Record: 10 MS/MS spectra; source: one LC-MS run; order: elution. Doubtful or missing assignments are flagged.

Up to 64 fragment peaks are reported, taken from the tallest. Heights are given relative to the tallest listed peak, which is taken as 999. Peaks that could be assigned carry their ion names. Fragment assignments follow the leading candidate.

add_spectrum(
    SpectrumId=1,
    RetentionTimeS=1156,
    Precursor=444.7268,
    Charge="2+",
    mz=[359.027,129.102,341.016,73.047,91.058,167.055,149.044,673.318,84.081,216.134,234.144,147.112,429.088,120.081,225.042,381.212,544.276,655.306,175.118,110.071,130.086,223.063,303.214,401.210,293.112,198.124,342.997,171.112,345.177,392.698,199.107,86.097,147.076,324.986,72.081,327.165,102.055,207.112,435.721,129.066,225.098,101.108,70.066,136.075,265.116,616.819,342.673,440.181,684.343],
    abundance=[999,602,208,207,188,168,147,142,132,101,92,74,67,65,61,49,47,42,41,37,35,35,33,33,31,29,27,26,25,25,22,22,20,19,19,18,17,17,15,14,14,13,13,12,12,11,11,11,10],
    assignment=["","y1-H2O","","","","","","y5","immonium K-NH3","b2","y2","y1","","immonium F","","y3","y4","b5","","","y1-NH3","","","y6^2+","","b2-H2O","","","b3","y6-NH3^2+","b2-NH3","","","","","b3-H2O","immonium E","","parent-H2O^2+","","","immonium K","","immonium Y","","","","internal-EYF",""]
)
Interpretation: SKEYFSK
Confidence in the match: near certain
Next best: none
Modified residues: none; Share of listed intensity explained: 39%; Order not shown by the fragments: none

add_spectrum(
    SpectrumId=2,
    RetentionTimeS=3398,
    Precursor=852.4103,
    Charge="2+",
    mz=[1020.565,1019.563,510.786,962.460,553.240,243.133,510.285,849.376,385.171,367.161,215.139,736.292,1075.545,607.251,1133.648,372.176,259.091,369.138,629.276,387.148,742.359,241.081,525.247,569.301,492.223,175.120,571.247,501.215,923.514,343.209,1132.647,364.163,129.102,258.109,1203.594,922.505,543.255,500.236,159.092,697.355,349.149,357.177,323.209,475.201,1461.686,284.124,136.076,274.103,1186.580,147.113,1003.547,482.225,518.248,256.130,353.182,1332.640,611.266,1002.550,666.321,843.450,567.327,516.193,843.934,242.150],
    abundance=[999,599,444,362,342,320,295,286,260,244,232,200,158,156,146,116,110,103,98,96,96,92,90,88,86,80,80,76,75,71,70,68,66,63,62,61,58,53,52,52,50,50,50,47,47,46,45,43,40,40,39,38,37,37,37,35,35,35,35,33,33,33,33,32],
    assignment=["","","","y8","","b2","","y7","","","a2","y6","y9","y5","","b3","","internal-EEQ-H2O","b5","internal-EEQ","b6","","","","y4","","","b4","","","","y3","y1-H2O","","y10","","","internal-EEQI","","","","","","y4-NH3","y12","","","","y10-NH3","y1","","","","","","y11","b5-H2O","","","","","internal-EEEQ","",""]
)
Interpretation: LEEEQIILEDQNCK
Confidence in the match: near certain
Next best: none
Modified residues: none; Share of listed intensity explained: 37%; Order not shown by the fragments: L1-E2, N12-C13

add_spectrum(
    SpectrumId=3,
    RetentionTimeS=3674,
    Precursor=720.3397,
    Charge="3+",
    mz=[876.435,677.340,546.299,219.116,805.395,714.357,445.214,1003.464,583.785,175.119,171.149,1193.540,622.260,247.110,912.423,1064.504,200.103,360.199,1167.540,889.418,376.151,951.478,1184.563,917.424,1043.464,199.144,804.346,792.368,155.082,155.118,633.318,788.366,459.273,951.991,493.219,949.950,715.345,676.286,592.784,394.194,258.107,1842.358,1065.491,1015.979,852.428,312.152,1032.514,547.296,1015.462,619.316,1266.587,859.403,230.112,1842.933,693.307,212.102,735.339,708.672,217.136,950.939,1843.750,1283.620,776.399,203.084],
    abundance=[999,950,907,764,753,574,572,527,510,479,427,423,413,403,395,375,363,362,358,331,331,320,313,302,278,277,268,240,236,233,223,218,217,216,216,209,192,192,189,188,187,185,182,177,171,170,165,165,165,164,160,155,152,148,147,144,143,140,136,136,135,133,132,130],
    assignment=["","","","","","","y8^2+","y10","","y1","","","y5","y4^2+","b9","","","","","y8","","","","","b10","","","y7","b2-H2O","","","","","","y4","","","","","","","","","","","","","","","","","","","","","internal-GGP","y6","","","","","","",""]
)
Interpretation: TAIHTAAMDMLGGPGIESQCR
Confidence in the match: very likely
Next best: none
Modified residues: none; Share of listed intensity explained: 22%; Order not shown by the fragments: T1-D9, S18-C20

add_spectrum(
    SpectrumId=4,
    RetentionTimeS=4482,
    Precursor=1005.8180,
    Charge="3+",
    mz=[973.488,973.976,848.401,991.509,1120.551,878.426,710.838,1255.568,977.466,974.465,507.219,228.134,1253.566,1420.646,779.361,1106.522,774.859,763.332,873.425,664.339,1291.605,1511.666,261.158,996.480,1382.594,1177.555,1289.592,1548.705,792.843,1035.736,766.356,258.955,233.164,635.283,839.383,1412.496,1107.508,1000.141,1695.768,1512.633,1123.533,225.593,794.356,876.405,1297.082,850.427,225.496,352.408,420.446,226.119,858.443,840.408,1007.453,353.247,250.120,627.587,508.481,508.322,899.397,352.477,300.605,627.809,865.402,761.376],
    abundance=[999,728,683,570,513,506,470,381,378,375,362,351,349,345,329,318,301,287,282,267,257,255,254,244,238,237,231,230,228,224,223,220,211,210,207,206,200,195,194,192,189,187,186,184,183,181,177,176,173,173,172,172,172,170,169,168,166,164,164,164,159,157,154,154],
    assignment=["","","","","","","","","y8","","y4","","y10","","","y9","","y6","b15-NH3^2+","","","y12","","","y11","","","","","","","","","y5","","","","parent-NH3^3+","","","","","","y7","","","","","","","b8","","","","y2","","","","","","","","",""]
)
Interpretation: LAETTDKVKQGFWEEFETLQQQECK
Confidence in the match: very likely
Next best: none
Modified residues: none; Share of listed intensity explained: 20%; Order not shown by the fragments: L1-V8, K9-W13, Q22-E23, C24-K25

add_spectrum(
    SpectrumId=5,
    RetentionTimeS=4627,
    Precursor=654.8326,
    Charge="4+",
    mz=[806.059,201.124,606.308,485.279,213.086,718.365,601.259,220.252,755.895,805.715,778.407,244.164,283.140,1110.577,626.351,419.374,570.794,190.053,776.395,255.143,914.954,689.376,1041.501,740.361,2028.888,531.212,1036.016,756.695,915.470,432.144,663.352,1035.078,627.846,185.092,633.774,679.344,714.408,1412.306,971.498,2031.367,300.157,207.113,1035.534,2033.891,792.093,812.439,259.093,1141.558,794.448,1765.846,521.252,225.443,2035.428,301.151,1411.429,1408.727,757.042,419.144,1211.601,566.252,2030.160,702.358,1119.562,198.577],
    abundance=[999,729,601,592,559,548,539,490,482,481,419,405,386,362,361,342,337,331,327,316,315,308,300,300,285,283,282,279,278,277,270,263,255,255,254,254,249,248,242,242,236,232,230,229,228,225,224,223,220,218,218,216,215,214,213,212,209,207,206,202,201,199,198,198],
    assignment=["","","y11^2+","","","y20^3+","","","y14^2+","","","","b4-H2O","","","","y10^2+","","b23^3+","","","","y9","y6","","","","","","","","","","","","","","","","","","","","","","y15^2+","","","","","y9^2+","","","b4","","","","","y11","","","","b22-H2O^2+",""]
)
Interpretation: GGSVYPDICTISLVAVSDVNKHADR
Confidence in the match: very likely
Next best: none
Modified residues: none; Share of listed intensity explained: 21%; Order not shown by the fragments: G1-V4, P6-T10, S12-V14, S17-V19, N20-A23, D24-R25

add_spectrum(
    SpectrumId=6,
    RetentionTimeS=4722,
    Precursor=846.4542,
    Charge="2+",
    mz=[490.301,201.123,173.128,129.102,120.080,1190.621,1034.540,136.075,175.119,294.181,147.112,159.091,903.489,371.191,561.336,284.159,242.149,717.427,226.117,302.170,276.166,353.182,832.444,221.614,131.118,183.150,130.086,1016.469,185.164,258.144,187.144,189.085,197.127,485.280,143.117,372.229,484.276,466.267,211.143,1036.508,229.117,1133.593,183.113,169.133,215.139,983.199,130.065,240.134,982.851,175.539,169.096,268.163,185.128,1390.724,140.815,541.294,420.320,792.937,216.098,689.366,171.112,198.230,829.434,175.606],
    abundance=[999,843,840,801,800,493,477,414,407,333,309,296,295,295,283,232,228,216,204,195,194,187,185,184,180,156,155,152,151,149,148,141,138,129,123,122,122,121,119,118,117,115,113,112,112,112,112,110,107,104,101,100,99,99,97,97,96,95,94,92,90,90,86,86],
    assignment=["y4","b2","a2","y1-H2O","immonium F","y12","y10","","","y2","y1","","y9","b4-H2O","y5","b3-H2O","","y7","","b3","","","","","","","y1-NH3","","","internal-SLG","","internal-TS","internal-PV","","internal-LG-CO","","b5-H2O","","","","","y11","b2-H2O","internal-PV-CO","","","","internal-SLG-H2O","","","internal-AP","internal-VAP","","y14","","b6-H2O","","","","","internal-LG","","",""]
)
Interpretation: TVTSLGVMADGVAPVFK
Confidence in the match: near certain
Next best: none
Modified residues: none; Share of listed intensity explained: 64%; Order not shown by the fragments: T1-V2, S4-L5, A9-D10, G11-V12, P14-V15

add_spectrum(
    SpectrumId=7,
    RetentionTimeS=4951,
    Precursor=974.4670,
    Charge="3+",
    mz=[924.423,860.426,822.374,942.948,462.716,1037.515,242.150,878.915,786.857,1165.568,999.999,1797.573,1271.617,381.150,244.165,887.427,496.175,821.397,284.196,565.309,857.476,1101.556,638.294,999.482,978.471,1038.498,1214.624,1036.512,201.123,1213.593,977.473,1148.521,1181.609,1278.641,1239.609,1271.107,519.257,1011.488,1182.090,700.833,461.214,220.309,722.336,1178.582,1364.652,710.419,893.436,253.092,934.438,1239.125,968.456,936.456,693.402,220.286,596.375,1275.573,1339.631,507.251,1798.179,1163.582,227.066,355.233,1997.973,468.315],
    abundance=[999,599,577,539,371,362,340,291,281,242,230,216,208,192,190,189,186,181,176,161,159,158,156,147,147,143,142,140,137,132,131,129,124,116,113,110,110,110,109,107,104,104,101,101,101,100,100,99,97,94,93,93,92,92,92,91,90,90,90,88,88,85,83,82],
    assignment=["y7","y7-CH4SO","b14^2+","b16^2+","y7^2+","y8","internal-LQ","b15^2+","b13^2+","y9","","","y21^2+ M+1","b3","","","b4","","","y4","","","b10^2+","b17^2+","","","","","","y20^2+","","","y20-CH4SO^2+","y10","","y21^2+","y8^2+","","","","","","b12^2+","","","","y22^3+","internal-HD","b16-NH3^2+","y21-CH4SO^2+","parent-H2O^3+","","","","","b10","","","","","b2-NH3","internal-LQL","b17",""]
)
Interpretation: DQHDTFFLRDPAEALQLPM(+15.99)DYVQR
Confidence in the match: very likely
Next best: none
Modified residues: oxidation on M19; Share of listed intensity explained: 63%; Order not shown by the fragments: D1-Q2, T5-D10, P11-A12, P18-D20, Y21-R24

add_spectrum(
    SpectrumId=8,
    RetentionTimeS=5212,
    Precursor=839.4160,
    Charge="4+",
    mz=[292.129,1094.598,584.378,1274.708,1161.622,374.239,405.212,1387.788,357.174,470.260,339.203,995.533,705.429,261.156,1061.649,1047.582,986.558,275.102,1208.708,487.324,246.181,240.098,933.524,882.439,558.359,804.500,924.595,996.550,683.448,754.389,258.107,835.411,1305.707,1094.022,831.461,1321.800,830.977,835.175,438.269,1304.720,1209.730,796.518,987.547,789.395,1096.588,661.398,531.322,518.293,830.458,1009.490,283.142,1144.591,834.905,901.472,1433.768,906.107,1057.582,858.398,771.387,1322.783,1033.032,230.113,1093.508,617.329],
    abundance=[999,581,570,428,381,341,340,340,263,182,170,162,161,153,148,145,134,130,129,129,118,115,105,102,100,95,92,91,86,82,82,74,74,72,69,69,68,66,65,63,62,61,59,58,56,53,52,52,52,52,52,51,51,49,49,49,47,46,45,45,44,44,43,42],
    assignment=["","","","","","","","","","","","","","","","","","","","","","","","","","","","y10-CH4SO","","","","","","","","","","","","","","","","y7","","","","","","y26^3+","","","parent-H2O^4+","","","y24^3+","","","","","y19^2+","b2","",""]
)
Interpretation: QTVFYMEDYLTVKTGEEIFGTIGM(+15.99)RPNAK
Confidence in the match: toss-up
Next best: none
Likely also present: YQILNNEVFAILNK (2+, m/z 839.96): y2 261.156, b2 292.129, y3 374.239, b3 405.212, b4 518.293, y5 558.359, y10 1161.622, y12 1387.788

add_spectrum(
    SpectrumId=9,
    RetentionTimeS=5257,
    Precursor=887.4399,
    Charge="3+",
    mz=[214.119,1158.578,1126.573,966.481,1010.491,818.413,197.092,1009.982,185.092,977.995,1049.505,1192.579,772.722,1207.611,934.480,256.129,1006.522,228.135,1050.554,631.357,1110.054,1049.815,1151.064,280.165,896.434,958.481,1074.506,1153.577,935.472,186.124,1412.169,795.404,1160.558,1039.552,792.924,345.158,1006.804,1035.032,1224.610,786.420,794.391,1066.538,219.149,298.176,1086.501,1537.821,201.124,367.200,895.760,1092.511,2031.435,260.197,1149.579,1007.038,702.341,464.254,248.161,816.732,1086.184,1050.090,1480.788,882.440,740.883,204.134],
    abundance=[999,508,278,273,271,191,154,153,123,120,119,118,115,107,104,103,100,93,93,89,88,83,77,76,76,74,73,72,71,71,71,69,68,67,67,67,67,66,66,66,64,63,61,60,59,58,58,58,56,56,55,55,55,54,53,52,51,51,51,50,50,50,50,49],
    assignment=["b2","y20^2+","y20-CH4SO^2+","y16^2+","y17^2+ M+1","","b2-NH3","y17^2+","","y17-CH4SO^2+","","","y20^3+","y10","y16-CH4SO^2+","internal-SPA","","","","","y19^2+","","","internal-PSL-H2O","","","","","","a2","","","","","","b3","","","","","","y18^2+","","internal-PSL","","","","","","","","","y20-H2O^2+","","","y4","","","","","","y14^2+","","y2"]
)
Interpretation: VNMPSLSPAELWQATNRWDLM(+15.99)GK
Confidence in the match: very likely
Next best: none
Modified residues: oxidation on M21; Share of listed intensity explained: 56%; Order not shown by the fragments: V1-N2, P8-A9, E10-Q13, A14-D19, L20-M21, G22-K23

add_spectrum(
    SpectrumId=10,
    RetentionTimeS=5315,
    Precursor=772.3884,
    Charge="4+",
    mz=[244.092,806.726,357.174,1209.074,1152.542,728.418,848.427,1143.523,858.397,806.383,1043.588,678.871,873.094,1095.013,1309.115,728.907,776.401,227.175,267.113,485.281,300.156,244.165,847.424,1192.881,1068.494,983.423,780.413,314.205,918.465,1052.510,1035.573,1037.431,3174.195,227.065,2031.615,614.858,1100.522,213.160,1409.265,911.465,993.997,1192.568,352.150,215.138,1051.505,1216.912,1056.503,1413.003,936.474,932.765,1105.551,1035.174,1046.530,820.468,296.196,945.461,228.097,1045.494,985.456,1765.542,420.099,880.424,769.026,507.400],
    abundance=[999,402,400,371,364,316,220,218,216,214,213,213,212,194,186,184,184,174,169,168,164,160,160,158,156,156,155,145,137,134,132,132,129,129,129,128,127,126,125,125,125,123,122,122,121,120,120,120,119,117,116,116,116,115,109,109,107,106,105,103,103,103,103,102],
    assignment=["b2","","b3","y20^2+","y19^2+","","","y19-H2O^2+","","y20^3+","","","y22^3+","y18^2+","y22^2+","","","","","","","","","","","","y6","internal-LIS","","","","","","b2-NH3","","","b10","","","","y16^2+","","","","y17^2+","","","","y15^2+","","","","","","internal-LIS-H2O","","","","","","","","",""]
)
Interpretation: DQLISILDSDDLNVDREEHVYESIIR
Confidence in the match: very likely
Next best: none
Modified residues: none; Share of listed intensity explained: 38%; Order not shown by the fragments: D1-Q2, S5-I6, L12-V20, Y21-R26

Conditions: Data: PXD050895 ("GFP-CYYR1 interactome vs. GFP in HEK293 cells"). Sample origin: Homo sapiens. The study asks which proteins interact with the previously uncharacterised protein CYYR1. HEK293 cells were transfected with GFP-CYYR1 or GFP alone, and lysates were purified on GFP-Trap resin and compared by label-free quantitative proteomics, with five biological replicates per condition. Conditions of this sample: strain: HEK293; material: cell lysate; extract: GFP-Trap affinity pull-down. Protein digestion was performed with trypsin. Recorded with HCD fragmentation (instrument: Q Exactive HF-X).